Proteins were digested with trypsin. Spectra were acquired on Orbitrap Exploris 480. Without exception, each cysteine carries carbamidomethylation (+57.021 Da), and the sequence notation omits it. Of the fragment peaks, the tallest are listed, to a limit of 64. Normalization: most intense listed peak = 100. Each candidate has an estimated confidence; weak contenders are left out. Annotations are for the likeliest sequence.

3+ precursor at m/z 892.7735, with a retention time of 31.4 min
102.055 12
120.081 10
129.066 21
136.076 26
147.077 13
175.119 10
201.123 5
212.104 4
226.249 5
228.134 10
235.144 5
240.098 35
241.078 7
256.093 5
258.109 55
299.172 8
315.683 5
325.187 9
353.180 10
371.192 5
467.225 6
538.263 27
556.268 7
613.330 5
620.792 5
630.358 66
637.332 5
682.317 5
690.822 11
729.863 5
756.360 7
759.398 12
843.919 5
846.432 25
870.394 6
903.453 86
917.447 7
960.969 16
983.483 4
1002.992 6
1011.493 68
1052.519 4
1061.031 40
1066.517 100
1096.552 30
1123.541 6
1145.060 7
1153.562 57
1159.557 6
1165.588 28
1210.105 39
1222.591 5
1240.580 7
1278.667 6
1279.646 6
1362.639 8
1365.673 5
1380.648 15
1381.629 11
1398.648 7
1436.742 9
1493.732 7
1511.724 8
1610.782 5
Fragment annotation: 175.12: y1 +R, 630.36: y6, 315.68: y6++, 759.40: y7 +E, 846.43: y8 +S, 903.45: y9 +G, 1066.52: y10 +Y, 1165.59: y11 +V, 1278.67: y12 +L, 1436.74: y14 +AS, 843.92: y16++ +LD(na), 917.45: y17++ +F, 960.97: y18++ +S, 1011.49: y19++ +T, 1061.03: y20++ +V, 1096.55: y21++ +A, 1153.56: y22++ +N, 1210.11: y23++ +I, 258.11: b2 +EQ, 371.19: b3 +I, 556.27: b5 +NA, 1240.58: b11, 1398.65: b13 +AS, 1511.72: b14 +L, 613.33: y6-NH3, 1052.52: y20-NH3++, 1145.06: y22-NH3++, 240.10: b2-H2O, 241.08: b2-NH3, 353.18: b3-H2O, 467.23: b4-H2O, 538.26: b5-H2O, 637.33: b6-H2O, 1380.65: b13-H2O, 1381.63: b13-NH3, 1493.73: b14-H2O, 102.06: a1, 201.12: int(VT), 228.13: int(IN), 299.17: int(INA), 120.08: immonium F, 136.08: immonium Y
Best match: EQINAVTSFLDASLVYGSEPSLASR + a sodium ion in place of a proton (+21.982 Da) (site open) (90%)
Precursor neutral mass: 2675.299 Da